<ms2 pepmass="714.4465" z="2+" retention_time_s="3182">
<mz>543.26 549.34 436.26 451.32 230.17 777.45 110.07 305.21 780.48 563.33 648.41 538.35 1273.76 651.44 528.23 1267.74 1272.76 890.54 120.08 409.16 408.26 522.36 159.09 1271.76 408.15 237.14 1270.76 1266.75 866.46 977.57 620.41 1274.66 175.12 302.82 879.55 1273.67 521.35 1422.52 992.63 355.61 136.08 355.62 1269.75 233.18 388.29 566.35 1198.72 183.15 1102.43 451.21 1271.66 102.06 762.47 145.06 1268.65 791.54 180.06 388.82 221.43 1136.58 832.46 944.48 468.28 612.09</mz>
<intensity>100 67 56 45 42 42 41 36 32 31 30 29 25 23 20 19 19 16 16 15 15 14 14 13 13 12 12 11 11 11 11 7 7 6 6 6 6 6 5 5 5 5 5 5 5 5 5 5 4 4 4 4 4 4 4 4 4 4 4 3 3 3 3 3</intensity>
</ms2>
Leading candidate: (+304.21)-MLVELSK(+304.21)
ID confidence: secure
Not ruled out: nothing close
Mass error: +4.9 ppm | Matched intensity: 44% | Bonds covered: 6 of 6 | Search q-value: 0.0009 | Protein: T-complex protein 1 subunit delta (Cct4, P80315) | Protein's organism: Mus musculus | Order not fixed by the main ion series: none
Peaks accounted for: imm E at 102.06; intact tag at 305.21; a1 at 408.26; b1 at 436.26; y1 at 451.32; a2 at 521.35; y2 at 538.35; b2 at 549.34; a3 at 620.41; b3 at 648.41; y3 at 651.44; y4-H2O at 762.47; b4 at 777.45; y4 at 780.48; y5 at 879.55; b5 at 890.54; b6 at 977.57; y6 at 992.63

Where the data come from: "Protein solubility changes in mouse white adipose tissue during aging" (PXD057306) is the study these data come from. The sample was prepared from Mus musculus. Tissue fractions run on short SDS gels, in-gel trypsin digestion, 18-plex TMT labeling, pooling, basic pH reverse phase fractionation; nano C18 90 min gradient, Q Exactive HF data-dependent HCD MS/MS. Sample details: run type: fraction series; material: white adipose tissue; fraction: basic pH reverse phase fraction 40. Digest: trypsin. How were the spectra acquired? On Q Exactive HF, using HCD.